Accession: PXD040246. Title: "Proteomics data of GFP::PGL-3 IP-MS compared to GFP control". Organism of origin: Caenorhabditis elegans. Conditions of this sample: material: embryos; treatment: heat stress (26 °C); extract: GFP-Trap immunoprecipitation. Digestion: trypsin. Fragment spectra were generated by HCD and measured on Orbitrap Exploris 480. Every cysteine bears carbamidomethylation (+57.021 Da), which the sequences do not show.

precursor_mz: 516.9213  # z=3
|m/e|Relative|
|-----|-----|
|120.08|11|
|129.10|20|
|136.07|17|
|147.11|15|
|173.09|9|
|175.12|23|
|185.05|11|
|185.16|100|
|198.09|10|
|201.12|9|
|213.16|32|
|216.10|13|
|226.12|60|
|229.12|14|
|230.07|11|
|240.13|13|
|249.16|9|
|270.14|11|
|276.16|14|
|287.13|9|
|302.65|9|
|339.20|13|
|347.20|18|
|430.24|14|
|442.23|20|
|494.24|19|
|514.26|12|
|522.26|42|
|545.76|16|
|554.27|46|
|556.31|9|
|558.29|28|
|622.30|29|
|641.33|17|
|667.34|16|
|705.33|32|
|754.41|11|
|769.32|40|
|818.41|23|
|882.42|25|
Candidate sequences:
  VLDNPQIM(+15.99)QM(+15.99)ATR: 99%
PTMs: oxidation on M8 and oxidation on M10
Theoretical neutral mass: 1547.7436 Da
Precursor mass error: -1.0 ppm
Matched intensity: 78%
Bonds covered: 9 of 12
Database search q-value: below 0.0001
Protein: 26S proteasome non-ATPase regulatory subunit 13 (rpn-9, Q22253)
Position in protein: 349-361
Species: Caenorhabditis elegans
Neutral mass: 1547.742 Da
Residues the ladder does not order: V1-L2, D3-N4, P5-Q6
Ions assigned:
175.12: y1
276.16: y2
347.20: y3
494.24: y4
622.30: y5
769.32: y6
882.42: y7
554.27: y9++
213.16: b2
442.23: b4
667.34: b6
430.24: y4-CH4SO
558.29: y5-CH4SO
302.65: y5-H2O++
705.33: y6-CH4SO
818.41: y7-CH4SO
522.26: y9-CH4SO++
545.76: y9-NH3++
185.16: a2
173.09: int AT
201.12: int LD-CO
226.12: int PQ
229.12: int LD
230.07: int DN
339.20: int PQI